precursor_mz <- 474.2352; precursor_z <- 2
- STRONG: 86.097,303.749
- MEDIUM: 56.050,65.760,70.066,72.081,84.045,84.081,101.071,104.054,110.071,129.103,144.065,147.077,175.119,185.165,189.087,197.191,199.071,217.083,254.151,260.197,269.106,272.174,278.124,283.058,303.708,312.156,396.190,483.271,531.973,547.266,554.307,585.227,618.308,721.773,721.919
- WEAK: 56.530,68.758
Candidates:
- DTLAQM[Oxidation]PR (0.99)
Modifications: oxidation on M6
Formula: C38H66N12O14S
Theoretical neutral mass: 946.4542 Da
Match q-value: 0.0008
Protein's organism: Fructobacillus tropaeoli
Observed mass: 946.456 Da
Fragment ions:
70.066  imm(P)
84.045  imm(Q-17)
86.097  imm(L/I)
101.071  imm(Q)
104.054  imm(M)
175.119  y1
189.087  a2
199.071  b2-18
217.083  b2
272.174  y2
312.156  b3-18
483.271  y4-64
547.266  y4
554.307  y5-64
618.308  y5

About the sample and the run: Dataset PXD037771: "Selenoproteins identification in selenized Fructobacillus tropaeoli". Taxonomy: Fructobacillus tropaeoli. The protease used was trypsin. Spectra were recorded on Q Exactive HF using HCD fragmentation.